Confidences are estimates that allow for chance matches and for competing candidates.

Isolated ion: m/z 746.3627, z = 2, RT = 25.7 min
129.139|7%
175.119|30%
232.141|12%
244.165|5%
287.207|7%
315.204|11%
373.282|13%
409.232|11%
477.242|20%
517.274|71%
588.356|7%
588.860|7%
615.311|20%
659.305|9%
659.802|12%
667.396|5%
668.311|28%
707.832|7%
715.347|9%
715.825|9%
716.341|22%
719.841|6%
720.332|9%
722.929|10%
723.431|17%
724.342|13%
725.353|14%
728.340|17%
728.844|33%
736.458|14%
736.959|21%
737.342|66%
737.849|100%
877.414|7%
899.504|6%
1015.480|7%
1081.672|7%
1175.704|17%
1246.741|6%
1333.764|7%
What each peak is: y1 +R (175.119) | y4 +STN (477.242) | y7 +ERD (877.414) | y11++ (668.311) | b5 (615.311) | b8 +ERD (1015.480) | b11++ +STN (659.305) | y11-NH3++ (659.802) | precursor-NH3++ (737.849)
Best candidate: RIETDERDSTNR - fairly confident, 90%
PTMs: none
Molecular formula: C57H98N22O25
Explained intensity: 33%
Bonds covered: 4 of 11
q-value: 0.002
Observed mass: 1490.711 Da

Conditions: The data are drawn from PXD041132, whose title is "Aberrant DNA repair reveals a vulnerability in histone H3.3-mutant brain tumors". This sample is of Homo sapiens origin. Sample details: strain: U2OS; material: cells (histone gel bands from total extract). Digestion of the proteins employed trypsin. Instrument and fragmentation method: Q Exactive HF, HCD.